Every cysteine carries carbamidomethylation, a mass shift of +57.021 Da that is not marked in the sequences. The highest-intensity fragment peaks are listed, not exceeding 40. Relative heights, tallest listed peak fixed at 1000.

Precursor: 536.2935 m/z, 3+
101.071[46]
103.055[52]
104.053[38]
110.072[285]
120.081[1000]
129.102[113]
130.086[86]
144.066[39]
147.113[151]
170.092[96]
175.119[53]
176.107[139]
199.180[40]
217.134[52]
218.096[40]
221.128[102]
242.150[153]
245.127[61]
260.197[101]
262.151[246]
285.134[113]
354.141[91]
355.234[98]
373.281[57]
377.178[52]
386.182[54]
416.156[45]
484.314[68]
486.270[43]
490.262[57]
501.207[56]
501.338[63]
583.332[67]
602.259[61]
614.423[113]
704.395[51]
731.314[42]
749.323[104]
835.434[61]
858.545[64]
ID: FTFHTDPFIQLLK, 99%
Elemental formula: C79H115N17O19
Error: +2.0 ppm
Matched intensity: 73%
Bonds covered: 6 of 12
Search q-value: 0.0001
Protein match: Inositol hexakisphosphate and diphosphoinositol-pentakisphosphate kinase (NCU07010, V5IPD8)
Residues: 970-982
Organism: Neurospora crassa
Order taken from the database: F1-D6, P7-F8
Interpreted peaks:
* 101.071 = immonium Q
* 110.072 = immonium H
* 120.081 = immonium F
* 129.102 = y1-H2O
* 130.086 = y1-NH3
* 147.113 = y1
* 217.134 = int PF-CO
* 221.128 = a2
* 242.150 = int IQ
* 245.127 = int PF
* 260.197 = y2
* 285.134 = int FH
* 354.141 = int HTD
* 355.234 = int IQL
* 373.281 = y3
* 386.182 = int TFH
* 484.314 = y4-NH3
* 486.270 = int PFIQ
* 501.207 = int FHTD
* 501.338 = y4
* 614.423 = y5
* 731.314 = b6-H2O
* 749.323 = b6
* 858.545 = y7

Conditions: Sample from Neurospora crassa. The proteins were cleaved with trypsin. Spectrometer: Q Exactive.